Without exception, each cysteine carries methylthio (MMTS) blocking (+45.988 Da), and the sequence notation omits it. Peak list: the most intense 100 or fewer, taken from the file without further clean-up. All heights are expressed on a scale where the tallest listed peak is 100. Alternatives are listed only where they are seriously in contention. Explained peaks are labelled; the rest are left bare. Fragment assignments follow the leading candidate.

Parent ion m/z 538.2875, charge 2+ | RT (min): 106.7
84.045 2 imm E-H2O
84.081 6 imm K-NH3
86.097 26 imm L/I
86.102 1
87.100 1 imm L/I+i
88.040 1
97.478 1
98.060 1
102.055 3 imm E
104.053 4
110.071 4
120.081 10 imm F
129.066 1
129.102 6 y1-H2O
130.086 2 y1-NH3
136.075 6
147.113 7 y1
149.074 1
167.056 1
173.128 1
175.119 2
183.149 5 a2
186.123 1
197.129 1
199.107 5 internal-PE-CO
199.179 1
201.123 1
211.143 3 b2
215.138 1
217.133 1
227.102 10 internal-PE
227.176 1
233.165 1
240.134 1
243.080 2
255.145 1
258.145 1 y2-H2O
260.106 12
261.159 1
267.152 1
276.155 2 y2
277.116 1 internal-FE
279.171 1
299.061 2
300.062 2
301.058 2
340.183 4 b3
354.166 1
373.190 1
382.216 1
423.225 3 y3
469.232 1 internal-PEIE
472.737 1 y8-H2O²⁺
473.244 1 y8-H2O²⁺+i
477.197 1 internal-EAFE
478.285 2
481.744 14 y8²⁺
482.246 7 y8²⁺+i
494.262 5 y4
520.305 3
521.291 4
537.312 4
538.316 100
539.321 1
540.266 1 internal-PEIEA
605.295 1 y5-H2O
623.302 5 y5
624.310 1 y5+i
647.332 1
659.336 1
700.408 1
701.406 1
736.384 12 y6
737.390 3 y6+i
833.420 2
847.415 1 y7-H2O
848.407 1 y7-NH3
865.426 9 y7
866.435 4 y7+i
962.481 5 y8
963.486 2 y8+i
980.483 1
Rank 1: LPEIEAFEK
Match probability: 0.99
Elemental formula: C50H78N10O16 | Explained intensity: 49% | Bonds covered: 8 of 8 | Source protein: Prephenate dehydrogenase [NADP(+)] (TYR1, P20049) | Taxon: Saccharomyces cerevisiae | Order taken from the database: none

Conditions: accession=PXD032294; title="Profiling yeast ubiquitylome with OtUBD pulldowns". The sample analysed here came from Saccharomyces cerevisiae. Conditions of this sample: material: whole cell lysate, affinity pulldown eluate; medium: YPD; time: mid-exponential phase. For digestion, trypsin was used. Data acquired on Q Exactive.